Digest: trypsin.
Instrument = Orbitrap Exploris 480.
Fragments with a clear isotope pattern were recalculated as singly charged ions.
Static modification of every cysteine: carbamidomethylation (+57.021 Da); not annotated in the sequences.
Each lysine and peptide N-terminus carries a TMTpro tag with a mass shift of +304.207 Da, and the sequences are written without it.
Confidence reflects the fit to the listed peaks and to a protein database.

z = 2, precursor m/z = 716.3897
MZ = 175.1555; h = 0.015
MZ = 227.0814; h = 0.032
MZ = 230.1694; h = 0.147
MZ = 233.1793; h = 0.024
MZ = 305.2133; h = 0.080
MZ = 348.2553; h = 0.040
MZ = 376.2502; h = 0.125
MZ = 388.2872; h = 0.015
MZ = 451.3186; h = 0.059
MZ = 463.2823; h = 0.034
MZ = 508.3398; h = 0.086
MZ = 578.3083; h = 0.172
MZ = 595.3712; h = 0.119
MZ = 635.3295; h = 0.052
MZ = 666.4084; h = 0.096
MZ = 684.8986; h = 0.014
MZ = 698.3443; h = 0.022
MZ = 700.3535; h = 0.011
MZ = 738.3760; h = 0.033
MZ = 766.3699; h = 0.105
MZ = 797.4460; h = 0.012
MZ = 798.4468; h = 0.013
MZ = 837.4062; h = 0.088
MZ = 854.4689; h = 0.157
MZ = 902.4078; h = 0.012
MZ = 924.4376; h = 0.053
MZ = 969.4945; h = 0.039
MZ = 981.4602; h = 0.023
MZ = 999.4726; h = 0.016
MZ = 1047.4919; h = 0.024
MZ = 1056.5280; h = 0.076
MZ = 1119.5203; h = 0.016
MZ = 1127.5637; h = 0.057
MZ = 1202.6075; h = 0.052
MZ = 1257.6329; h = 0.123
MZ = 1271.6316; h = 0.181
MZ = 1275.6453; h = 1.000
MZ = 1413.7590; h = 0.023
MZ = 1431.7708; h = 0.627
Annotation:
451.3186,y1 +K
508.3398,y2 +G
595.3712,y3 +S
666.4084,y4 +A
797.4460,y5 +M
854.4689,y6 +G
969.4945,y7 +D
1056.5280,y8 +S
376.2502,b1 +A
463.2823,b2 +S
578.3083,b3 +D
635.3295,b4 +G
766.3699,b5 +M
837.4062,b6 +A
924.4376,b7 +S
981.4602,b8 +G
348.2553,a1
738.3760,a5
1431.7708,parent
305.2133,cleaved tag
798.4468,y5 isotope
ID: ASDGMASGK, probability 99%
Molecular formula: C47[13C]14H104N12[15N]4O20S | Precursor mass error: -2.5 ppm | Intensity explained: 54% | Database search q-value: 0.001 | Precursor neutral mass: 1430.765 Da | Specificity: one end was not made by the enzyme